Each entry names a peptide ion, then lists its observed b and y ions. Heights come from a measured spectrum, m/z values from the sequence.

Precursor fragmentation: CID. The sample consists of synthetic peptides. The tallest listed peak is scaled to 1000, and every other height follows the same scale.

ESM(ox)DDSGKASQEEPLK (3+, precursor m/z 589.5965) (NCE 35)
Peak: 217.08 / 11 = b2
Peak: 260.20 / 7 = y2
Peak: 308.17 / 10 = y5 2+
Peak: 357.25 / 210 = y3
Peak: 364.12 / 12 = b3
Peak: 372.20 / 102 = y6 2+
Peak: 415.72 / 269 = y7 2+
Peak: 433.66 / 22 = b8 2+
Peak: 451.23 / 134 = y8 2+
Peak: 469.18 / 11 = b9 2+
Peak: 479.14 / 5 = b4
Peak: 486.29 / 236 = y4
Peak: 515.28 / 102 = y9 2+
Peak: 543.79 / 572 = y10 2+
Peak: 587.31 / 1 = y11 2+
Peak: 594.17 / 1 = b5
Peak: 615.33 / 418 = y5
Peak: 641.25 / 14 = b12 2+
Peak: 644.82 / 354 = y12 2+
Peak: 681.20 / 3 = b6
Peak: 702.34 / 1000 = y13 2+
Peak: 705.77 / 4 = b13 2+
Peak: 738.22 / 5 = b7
Peak: 743.39 / 449 = y6
Peak: 754.30 / 2 = b14 2+
Peak: 775.85 / 174 = y14 2+
Peak: 810.84 / 19 = b15 2+
Peak: 819.37 / 16 = y15 2+
Peak: 830.43 / 296 = y7
Peak: 866.32 / 6 = b8
Peak: 901.46 / 197 = y8
Peak: 937.36 / 5 = b9
Peak: 1024.39 / 1 = b10
Peak: 1029.56 / 5 = y9

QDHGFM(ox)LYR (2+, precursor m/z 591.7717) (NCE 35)
Peak: 175.12 / 106 = y1
Peak: 244.09 / 32 = b2
Peak: 293.12 / 3 = b5 2+
Peak: 338.18 / 67 = y2
Peak: 373.19 / 7 = y5 2+
Peak: 381.15 / 39 = b3
Peak: 401.70 / 5 = y6 2+
Peak: 423.18 / 4 = b7 2+
Peak: 451.27 / 61 = y3
Peak: 470.23 / 1000 = y7 2+
Peak: 504.72 / 6 = b8 2+
Peak: 527.74 / 169 = y8 2+
Peak: 585.24 / 36 = b5
Peak: 598.30 / 57 = y4
Peak: 732.28 / 14 = b6
Peak: 745.37 / 88 = y5
Peak: 802.39 / 299 = y6
Peak: 845.36 / 21 = b7
Peak: 939.45 / 287 = y7
Peak: 1008.42 / 56 = b8
Peak: 1054.48 / 7 = y8

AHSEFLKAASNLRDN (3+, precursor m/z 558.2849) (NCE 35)
Peak: 209.10 / 1000 = b2
Peak: 213.09 / 9 = b4 2+
Peak: 248.09 / 155 = y2
Peak: 259.14 / 9 = y4 2+
Peak: 296.14 / 123 = b3
Peak: 316.16 / 18 = y5 2+
Peak: 343.17 / 14 = b6 2+
Peak: 359.68 / 48 = y6 2+
Peak: 395.20 / 25 = y7 2+
Peak: 404.19 / 218 = y3
Peak: 407.22 / 168 = b7 2+
Peak: 425.18 / 396 = b4
Peak: 430.71 / 147 = y8 2+
Peak: 494.76 / 348 = y9 2+
Peak: 517.27 / 339 = y4
Peak: 521.77 / 47 = b10 2+
Peak: 551.30 / 3 = y10 2+
Peak: 572.25 / 158 = b5
Peak: 578.79 / 58 = b11 2+
Peak: 624.84 / 277 = y11 2+
Peak: 631.32 / 338 = y5
Peak: 635.33 / 41 = b12 2+
Peak: 685.33 / 636 = b6
Peak: 689.36 / 728 = y12 2+
Peak: 713.38 / 100 = b13 2+
Peak: 718.35 / 877 = y6
Peak: 770.90 / 90 = b14 2+
Peak: 789.38 / 758 = y7
Peak: 801.41 / 50 = y14 2+
Peak: 813.43 / 202 = b7
Peak: 860.42 / 970 = y8
Peak: 884.46 / 25 = b8
Peak: 955.50 / 24 = b9
Peak: 988.52 / 96 = y9
Peak: 1042.53 / 6 = b10
Peak: 1101.60 / 12 = y10
Peak: 1248.67 / 4 = y11

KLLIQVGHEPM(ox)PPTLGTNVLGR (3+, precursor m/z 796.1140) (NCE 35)
Peak: 232.14 / 3 = y2
Peak: 234.68 / 2 = b4 2+
Peak: 242.19 / 5 = b2
Peak: 330.20 / 5 = y6 2+
Peak: 345.22 / 24 = y3
Peak: 348.24 / 2 = b6 2+
Peak: 355.27 / 23 = b3
Peak: 415.25 / 4 = y8 2+
Peak: 444.29 / 12 = y4
Peak: 445.28 / 9 = b8 2+
Peak: 468.35 / 32 = b4
Peak: 509.81 / 51 = b9 2+
Peak: 514.30 / 40 = y10 2+
Peak: 558.33 / 35 = b10 2+
Peak: 558.34 / 35 = y5
Peak: 562.82 / 1000 = y11 2+
Peak: 596.41 / 33 = b5
Peak: 631.85 / 390 = b11 2+
Peak: 636.34 / 40 = y12 2+
Peak: 659.38 / 27 = y6
Peak: 680.38 / 68 = b12 2+
Peak: 684.87 / 415 = y13 2+
Peak: 695.48 / 67 = b6
Peak: 716.40 / 160 = y7
Peak: 728.90 / 38 = b13 2+
Peak: 749.39 / 27 = y14 2+
Peak: 752.50 / 65 = b7
Peak: 779.43 / 126 = b14 2+
Peak: 829.49 / 62 = y8
Peak: 835.97 / 63 = b15 2+
Peak: 846.43 / 105 = y16 2+
Peak: 864.48 / 49 = b16 2+
Peak: 889.56 / 95 = b8
Peak: 895.96 / 73 = y17 2+
Peak: 930.54 / 48 = y9
Peak: 959.99 / 58 = y18 2+
Peak: 972.02 / 19 = b18 2+
Peak: 1016.54 / 118 = y19 2+
Peak: 1018.60 / 400 = b9
Peak: 1021.56 / 65 = b19 2+
Peak: 1027.59 / 135 = y10
Peak: 1073.08 / 231 = y20 2+
Peak: 1078.10 / 23 = b20 2+
Peak: 1106.61 / 48 = b21 2+
Peak: 1115.66 / 25 = b10
Peak: 1124.64 / 492 = y11
Peak: 1129.62 / 162 = y21 2+
Peak: 1262.69 / 212 = b11
Peak: 1271.68 / 12 = y12
Peak: 1359.75 / 1 = b12
Peak: 1368.73 / 53 = y13
Peak: 1497.77 / 8 = y14
Peak: 1557.85 / 1 = b14
Peak: 1670.93 / 1 = b15
Peak: 1691.85 / 2 = y16

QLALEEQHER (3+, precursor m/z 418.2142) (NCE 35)
Peak: 175.12 / 48 = y1
Peak: 221.11 / 31 = y3 2+
Peak: 242.15 / 75 = b2
Peak: 285.14 / 139 = y4 2+
Peak: 304.16 / 37 = y2
Peak: 313.19 / 28 = b3
Peak: 349.66 / 714 = y5 2+
Peak: 414.19 / 115 = y6 2+
Peak: 426.27 / 2 = b4
Peak: 441.22 / 80 = y3
Peak: 470.73 / 1000 = y7 2+
Peak: 475.24 / 7 = b8 2+
Peak: 506.25 / 916 = y8 2+
Peak: 555.31 / 39 = b5
Peak: 562.79 / 51 = y9 2+
Peak: 569.28 / 49 = y4
Peak: 684.36 / 11 = b6
Peak: 827.36 / 3 = y6

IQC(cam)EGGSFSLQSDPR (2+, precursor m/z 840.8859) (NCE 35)
Peak: 242.15 / 17 = b2
Peak: 272.17 / 615 = y2
Peak: 387.20 / 46 = y3
Peak: 402.18 / 87 = b3
Peak: 474.23 / 140 = y4
Peak: 475.24 / 22 = y8 2+
Peak: 531.22 / 51 = b4
Peak: 547.27 / 5 = y10 2+
Peak: 575.78 / 4 = y11 2+
Peak: 588.24 / 23 = b5
Peak: 602.29 / 333 = y5
Peak: 640.30 / 13 = y12 2+
Peak: 645.27 / 44 = b6
Peak: 715.37 / 188 = y6
Peak: 720.31 / 395 = y13 2+
Peak: 732.30 / 62 = b7
Peak: 784.34 / 126 = y14 2+
Peak: 802.41 / 423 = y7
Peak: 879.37 / 101 = b8
Peak: 949.47 / 251 = y8
Peak: 966.40 / 72 = b9
Peak: 1036.51 / 162 = y9
Peak: 1079.48 / 121 = b10
Peak: 1093.53 / 132 = y10
Peak: 1150.55 / 387 = y11
Peak: 1207.54 / 172 = b11
Peak: 1279.59 / 191 = y12
Peak: 1294.57 / 82 = b12
Peak: 1409.60 / 1000 = b13
Peak: 1439.62 / 385 = y13
Peak: 1506.65 / 5 = b14

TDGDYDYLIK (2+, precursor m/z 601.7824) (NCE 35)
Peak: 217.08 / 212 = b2
Peak: 260.20 / 57 = y2
Peak: 274.10 / 49 = b3
Peak: 326.19 / 2 = y5 2+
Peak: 373.28 / 65 = y3
Peak: 389.13 / 117 = b4
Peak: 407.72 / 2 = y6 2+
Peak: 465.23 / 21 = y7 2+
Peak: 493.75 / 16 = y8 2+
Peak: 536.34 / 103 = y4
Peak: 551.26 / 29 = y9 2+
Peak: 552.19 / 60 = b5
Peak: 651.37 / 224 = y5
Peak: 667.22 / 37 = b6
Peak: 814.43 / 476 = y6
Peak: 830.28 / 22 = b7
Peak: 929.46 / 103 = y7
Peak: 943.37 / 41 = b8
Peak: 986.48 / 1000 = y8
Peak: 1056.45 / 103 = b9
Peak: 1101.51 / 55 = y9

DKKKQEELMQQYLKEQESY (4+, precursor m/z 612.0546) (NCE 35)
Peak: 182.08 / 366 = y1
Peak: 244.13 / 18 = b2
Peak: 253.14 / 11 = b6 3+
Peak: 269.11 / 567 = y2
Peak: 296.16 / 4 = b7 3+
Peak: 314.69 / 13 = b5 2+
Peak: 333.85 / 7 = b8 3+
Peak: 372.22 / 12 = b3
Peak: 377.53 / 10 = b9 3+
Peak: 379.21 / 12 = b6 2+
Peak: 392.18 / 16 = y6 2+
Peak: 398.16 / 99 = y3
Peak: 420.22 / 155 = b10 3+
Peak: 443.74 / 29 = b7 2+
Peak: 448.72 / 100 = y7 2+
Peak: 462.91 / 329 = b11 3+
Peak: 500.28 / 63 = b8 2+
Peak: 500.32 / 63 = b4
Peak: 526.21 / 82 = y4
Peak: 530.25 / 130 = y8 2+
Peak: 554.96 / 853 = b13 3+
Peak: 565.80 / 215 = b9 2+
Peak: 594.28 / 214 = y9 2+
Peak: 597.65 / 372 = b14 3+
Peak: 628.38 / 42 = b5
Peak: 629.83 / 338 = b10 2+
Peak: 640.67 / 306 = b15 3+
Peak: 655.26 / 109 = y5
Peak: 658.31 / 22 = y10 2+
Peak: 693.86 / 1000 = b11 2+
Peak: 723.83 / 57 = y11 2+
Peak: 726.37 / 52 = b17 3+
Peak: 775.39 / 588 = b12 2+
Peak: 777.39 / 35 = y18 3+
Peak: 780.37 / 25 = y12 2+
Peak: 783.35 / 400 = y6
Peak: 831.93 / 341 = b13 2+
Peak: 886.46 / 7 = b7
Peak: 895.98 / 15 = b14 2+
Peak: 896.44 / 398 = y7
Peak: 909.42 / 4 = y14 2+
Peak: 960.50 / 28 = b15 2+
Peak: 973.45 / 2 = y15 2+
Peak: 999.55 / 3 = b8
Peak: 1024.53 / 24 = b16 2+
Peak: 1037.49 / 1 = y16 2+
Peak: 1059.50 / 117 = y8
Peak: 1130.59 / 2 = b9
Peak: 1187.56 / 8 = y9
Peak: 1258.65 / 2 = b10
Peak: 1315.62 / 1 = y10

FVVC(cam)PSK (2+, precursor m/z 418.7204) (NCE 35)
Peak: 147.11 / 3 = y1
Peak: 234.14 / 2 = y2
Peak: 247.14 / 342 = b2
Peak: 295.65 / 24 = y5 2+
Peak: 331.20 / 35 = y3
Peak: 345.19 / 4 = y6 2+
Peak: 346.21 / 40 = b3
Peak: 491.23 / 98 = y4
Peak: 506.24 / 16 = b4
Peak: 590.30 / 1000 = y5
Peak: 603.30 / 1 = b5
Peak: 689.37 / 26 = y6
Peak: 690.33 / 13 = b6

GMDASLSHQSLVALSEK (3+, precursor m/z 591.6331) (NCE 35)
Peak: 189.07 / 34 = b2
Peak: 274.16 / 11 = y5 2+
Peak: 276.16 / 10 = y2
Peak: 304.10 / 45 = b3
Peak: 323.69 / 26 = y6 2+
Peak: 363.19 / 53 = y3
Peak: 375.13 / 43 = b4
Peak: 380.23 / 33 = y7 2+
Peak: 400.17 / 4 = b8 2+
Peak: 462.17 / 40 = b5
Peak: 464.20 / 24 = b9 2+
Peak: 476.27 / 100 = y4
Peak: 507.72 / 91 = b10 2+
Peak: 547.31 / 249 = y5
Peak: 556.31 / 164 = y10 2+
Peak: 564.26 / 202 = b11 2+
Peak: 575.25 / 115 = b6
Peak: 599.82 / 159 = y11 2+
Peak: 613.80 / 87 = b12 2+
Peak: 646.38 / 339 = y6
Peak: 649.31 / 100 = b13 2+
Peak: 656.37 / 147 = y12 2+
Peak: 662.28 / 19 = b7
Peak: 699.88 / 296 = y13 2+
Peak: 705.86 / 88 = b14 2+
Peak: 735.40 / 167 = y14 2+
Peak: 749.37 / 38 = b15 2+
Peak: 759.46 / 79 = y7
Peak: 792.92 / 1000 = y15 2+
Peak: 799.34 / 33 = b8
Peak: 813.89 / 59 = b16 2+
Peak: 846.49 / 27 = y8
Peak: 858.44 / 6 = y16 2+
Peak: 927.40 / 5 = b9
Peak: 974.55 / 16 = y9
Peak: 1014.43 / 22 = b10
Peak: 1111.61 / 2 = y10
Peak: 1127.52 / 18 = b11
Peak: 1198.64 / 1 = y11

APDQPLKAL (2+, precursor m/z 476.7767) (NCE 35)
Peak: 169.10 / 48 = b2
Peak: 203.14 / 192 = y2
Peak: 271.19 / 17 = y5 2+
Peak: 284.12 / 123 = b3
Peak: 331.23 / 171 = y3
Peak: 335.22 / 4 = y6 2+
Peak: 375.71 / 95 = b7 2+
Peak: 392.73 / 39 = y7 2+
Peak: 411.23 / 680 = b8 2+
Peak: 412.18 / 398 = b4
Peak: 441.26 / 1000 = y8 2+
Peak: 444.32 / 51 = y4
Peak: 509.24 / 11 = b5
Peak: 541.37 / 685 = y5
Peak: 622.32 / 202 = b6
Peak: 669.43 / 83 = y6
Peak: 750.41 / 390 = b7
Peak: 784.46 / 199 = y7
Peak: 821.45 / 201 = b8
Peak: 881.51 / 23 = y8

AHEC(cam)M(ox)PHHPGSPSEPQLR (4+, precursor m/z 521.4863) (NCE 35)
Peak: 175.12 / 24 = y1
Peak: 209.10 / 37 = b2
Peak: 257.16 / 405 = y4 2+
Peak: 288.20 / 31 = y2
Peak: 293.78 / 7 = b7 3+
Peak: 323.11 / 19 = b5 2+
Peak: 338.15 / 13 = b3
Peak: 339.47 / 11 = b8 3+
Peak: 365.20 / 9 = y6 2+
Peak: 371.64 / 6 = b6 2+
Peak: 390.82 / 33 = b10 3+
Peak: 402.21 / 6 = y11 3+
Peak: 413.72 / 229 = y7 2+
Peak: 416.26 / 95 = y3
Peak: 419.83 / 71 = b11 3+
Peak: 440.17 / 21 = b7 2+
Peak: 452.19 / 28 = b12 3+
Peak: 457.24 / 50 = y8 2+
Peak: 480.24 / 7 = y13 3+
Peak: 481.20 / 160 = b13 3+
Peak: 485.75 / 20 = y9 2+
Peak: 498.18 / 18 = b4
Peak: 508.69 / 375 = b8 2+
Peak: 513.31 / 1000 = y4
Peak: 529.26 / 7 = y14 3+
Peak: 534.28 / 55 = y10 2+
Peak: 556.56 / 44 = b15 3+
Peak: 557.22 / 35 = b9 2+
Peak: 585.73 / 72 = b10 2+
Peak: 599.25 / 21 = b16 3+
Peak: 602.81 / 20 = y11 2+
Peak: 625.61 / 30 = y16 3+
Peak: 629.25 / 177 = b11 2+
Peak: 636.94 / 24 = b17 3+
Peak: 642.36 / 67 = y5
Peak: 645.21 / 20 = b5
Peak: 671.30 / 14 = y17 3+
Peak: 671.34 / 14 = y12 2+
Peak: 677.77 / 24 = b12 2+
Peak: 719.86 / 12 = y13 2+
Peak: 721.29 / 99 = b13 2+
Peak: 729.39 / 34 = y6
Peak: 742.26 / 6 = b6
Peak: 785.81 / 447 = b14 2+
Peak: 793.38 / 4 = y14 2+
Peak: 826.44 / 31 = y7
Peak: 879.32 / 8 = b7
Peak: 898.37 / 9 = b16 2+
Peak: 913.47 / 5 = y8
Peak: 1016.38 / 10 = b8
Peak: 1257.49 / 2 = b11

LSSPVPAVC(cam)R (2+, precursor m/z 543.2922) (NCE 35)
Peak: 175.12 / 3 = y1
Peak: 201.12 / 14 = b2
Peak: 288.16 / 10 = b3
Peak: 301.66 / 41 = y5 2+
Peak: 335.15 / 28 = y2
Peak: 351.19 / 15 = y6 2+
Peak: 385.21 / 4 = b4
Peak: 399.72 / 144 = y7 2+
Peak: 434.22 / 1000 = y3
Peak: 443.23 / 457 = y8 2+
Peak: 484.28 / 84 = b5
Peak: 486.75 / 19 = y9 2+
Peak: 505.26 / 7 = y4
Peak: 581.33 / 2 = b6
Peak: 602.31 / 344 = y5
Peak: 652.37 / 6 = b7
Peak: 701.38 / 13 = y6
Peak: 751.43 / 15 = b8
Peak: 798.43 / 170 = y7
Peak: 885.46 / 62 = y8
Peak: 911.47 / 6 = b9
Peak: 972.49 / 8 = y9

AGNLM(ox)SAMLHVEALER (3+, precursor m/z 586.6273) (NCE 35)
Peak: 175.12 / 10 = y1
Peak: 209.13 / 7 = y3 2+
Peak: 243.11 / 135 = b3
Peak: 304.16 / 13 = y2
Peak: 309.17 / 7 = y5 2+
Peak: 356.19 / 98 = b4
Peak: 417.25 / 24 = y3
Peak: 427.23 / 143 = y7 2+
Peak: 483.77 / 140 = y8 2+
Peak: 488.28 / 86 = y4
Peak: 503.23 / 141 = b5
Peak: 521.74 / 63 = b10 2+
Peak: 549.29 / 246 = y9 2+
Peak: 571.28 / 111 = b11 2+
Peak: 584.81 / 3 = y10 2+
Peak: 590.26 / 1 = b6
Peak: 617.33 / 148 = y5
Peak: 628.33 / 1000 = y11 2+
Peak: 635.80 / 34 = b12 2+
Peak: 661.30 / 59 = b7
Peak: 671.32 / 22 = b13 2+
Peak: 701.84 / 951 = y12 2+
Peak: 716.39 / 158 = y6
Peak: 727.86 / 30 = b14 2+
Peak: 758.39 / 501 = y13 2+
Peak: 792.34 / 46 = b8
Peak: 792.38 / 46 = b15 2+
Peak: 815.41 / 163 = y14 2+
Peak: 843.92 / 63 = y15 2+
Peak: 853.45 / 68 = y7
Peak: 905.42 / 18 = b9
Peak: 966.54 / 19 = y8
Peak: 1042.48 / 10 = b10
Peak: 1097.58 / 9 = y9
Peak: 1141.55 / 3 = b11
Peak: 1255.65 / 5 = y11
Peak: 1270.59 / 1 = b12
Peak: 1341.63 / 2 = b13